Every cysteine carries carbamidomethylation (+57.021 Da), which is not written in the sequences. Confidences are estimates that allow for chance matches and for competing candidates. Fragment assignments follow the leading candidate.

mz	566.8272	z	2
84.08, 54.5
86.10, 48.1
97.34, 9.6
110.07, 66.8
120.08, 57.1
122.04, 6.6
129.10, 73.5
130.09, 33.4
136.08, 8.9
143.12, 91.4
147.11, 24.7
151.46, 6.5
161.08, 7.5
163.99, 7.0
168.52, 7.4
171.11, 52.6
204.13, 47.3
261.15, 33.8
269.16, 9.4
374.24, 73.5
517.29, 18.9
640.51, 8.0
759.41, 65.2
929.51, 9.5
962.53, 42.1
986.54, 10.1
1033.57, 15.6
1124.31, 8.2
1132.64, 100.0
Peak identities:
147.11 → y1 +K
204.13 → y2 +G
261.15 → y3 +G
374.24 → y4 +L
962.53 → y9
1033.57 → y10 +A
517.29 → y10^2
171.11 → b2 +VA
759.41 → b7
929.51 → b9 +LG
986.54 → b10 +G
129.10 → y1-H2O
130.09 → y1-NH3
143.12 → a2
1132.64 → precursor
84.08 → imm K-NH3
86.10 → imm L/I
120.08 → imm F
Leading candidate: VAFGRLDLGGK
ID confidence: 0.99
Modified residues: none
Formula: C51H85N15O14
Precursor mass error: -0.2 ppm
Intensity explained: 85%
Backbone bonds with an ion: 6 of 10
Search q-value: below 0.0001
Organism: Nitrososphaera viennensis
Order not shown by the fragments: F3-D7

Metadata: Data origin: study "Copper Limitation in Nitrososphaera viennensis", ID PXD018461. Sampled organism(s): Nitrososphaera viennensis EN76. Sample conditions: strain: EN76; material: cells; treatment: copper limitation (TETA chelator); time: 13 days; extract: TRIzol protein extract. Digestion protease: trypsin. Measurements were performed with Q Exactive Plus as the instrument. Multiply charged fragments may be listed at their singly charged m/z, since the data were charge-deconvoluted.